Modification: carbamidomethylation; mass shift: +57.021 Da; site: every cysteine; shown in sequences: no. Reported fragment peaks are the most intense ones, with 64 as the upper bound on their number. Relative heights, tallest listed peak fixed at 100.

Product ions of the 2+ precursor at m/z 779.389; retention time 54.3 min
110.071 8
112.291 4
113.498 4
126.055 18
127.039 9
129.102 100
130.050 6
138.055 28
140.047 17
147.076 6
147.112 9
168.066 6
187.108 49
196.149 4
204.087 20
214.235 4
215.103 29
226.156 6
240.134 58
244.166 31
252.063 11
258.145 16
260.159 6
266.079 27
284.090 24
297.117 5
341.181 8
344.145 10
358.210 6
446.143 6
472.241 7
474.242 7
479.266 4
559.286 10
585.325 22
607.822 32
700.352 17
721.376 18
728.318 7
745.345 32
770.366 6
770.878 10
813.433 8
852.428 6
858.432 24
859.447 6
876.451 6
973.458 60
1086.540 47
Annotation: 147.112 -> y1 +K, 244.166 -> y2 +P, 358.210 -> y3 +N, 559.286 -> y5 +SN, 745.345 -> y7 +GE, 858.432 -> y8 +L, 973.458 -> y9 +D, 607.822 -> y11^2 +KI, 215.103 -> b2 +DV, 344.145 -> b3 +E, 472.241 -> b4 +K, 585.325 -> b5 +I, 700.352 -> b6 +D, 813.433 -> b7 +L, 1086.540 -> b10 +GES, 129.102 -> y1-H2O, 226.156 -> y2-H2O, 341.181 -> y3-NH3, 728.318 -> y7-NH3, 187.108 -> a2, 770.878 -> p-NH3^2, 240.134 -> int EK-H2O, 258.145 -> int EK
Possible peptides:
* DVEKIDLGESNNPK | 0.99
Calculated mass: 1556.7682 Da
Intensity explained: 69%
Cleavages seen: 11 of 13
Protein: Uncharacterized protein (NEMVEDRAFT_v1g115630, A7SEW2)
Residues: 55-68
Species: Nematostella vectensis
Peptide ends: one end was not made by the enzyme
Order not fixed by the main ion series: D1-V2, G8-E9

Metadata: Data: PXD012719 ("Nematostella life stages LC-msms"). Organism: Nematostella vectensis. Digestion protease: trypsin. Spectra from Q Exactive, fragmentation method HCD.